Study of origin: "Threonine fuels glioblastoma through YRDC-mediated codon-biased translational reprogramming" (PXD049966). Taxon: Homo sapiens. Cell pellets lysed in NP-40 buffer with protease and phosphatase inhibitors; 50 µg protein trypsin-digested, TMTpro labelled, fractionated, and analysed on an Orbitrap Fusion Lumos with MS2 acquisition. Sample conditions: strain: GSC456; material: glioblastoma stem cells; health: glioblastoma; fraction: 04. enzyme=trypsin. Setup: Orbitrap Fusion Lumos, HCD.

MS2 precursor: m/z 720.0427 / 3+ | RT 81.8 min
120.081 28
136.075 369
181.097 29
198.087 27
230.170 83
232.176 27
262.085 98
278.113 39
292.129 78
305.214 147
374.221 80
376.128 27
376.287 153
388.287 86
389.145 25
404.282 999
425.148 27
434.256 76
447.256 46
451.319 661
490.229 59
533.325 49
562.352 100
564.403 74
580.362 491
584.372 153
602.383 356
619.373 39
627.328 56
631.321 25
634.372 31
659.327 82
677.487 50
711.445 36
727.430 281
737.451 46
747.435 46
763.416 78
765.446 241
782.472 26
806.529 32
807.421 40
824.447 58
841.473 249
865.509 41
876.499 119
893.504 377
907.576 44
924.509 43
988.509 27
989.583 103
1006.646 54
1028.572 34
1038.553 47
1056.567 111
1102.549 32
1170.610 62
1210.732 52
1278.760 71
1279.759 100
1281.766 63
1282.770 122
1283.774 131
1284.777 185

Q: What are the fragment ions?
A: y1+ +K(tmtpro) = 451.319, y2+ +E = 580.362, y3+ +F = 727.430, y4+ +N = 841.473, y5+ +M(ox) = 988.509, y6+ +N = 1102.549, b1+ +(tmtpro)-V = 404.282, b3+ +PT = 602.383, b4+ +Y = 765.446, b5+ +Q = 893.504, b6+ +Y = 1056.567, b7+ +N = 1170.610, y2-H2O+ = 562.352, y4-NH3+ = 824.447, y5-CH4SO+ = 924.509, b3-H2O+ = 584.372, b4-H2O+ = 747.435, b6-H2O+ = 1038.553, a1+ = 376.287, a4+ = 737.451, a5+ = 865.509, a6+ = 1028.572, internal NM(ox) = 262.085, internal YN = 278.113, internal YQ = 292.129, internal NM(ox)N = 376.128, internal YNM(ox) = 425.148, internal PTYQ = 490.229, F immonium = 120.081, Y immonium = 136.075, tag ion = 305.214

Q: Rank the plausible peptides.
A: (tmtpro)-VPTYQYNM(ox)NFEK(tmtpro)
P(correct): 0.99

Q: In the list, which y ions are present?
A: y1, y2, y3, y4, y5 and y6.

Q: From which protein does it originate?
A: Caspase-7 (CASP7, P55210), residues 55 to 66.

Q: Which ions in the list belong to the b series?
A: b1, b3, b4, b5, b6 and b7.

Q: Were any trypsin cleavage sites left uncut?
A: There are none.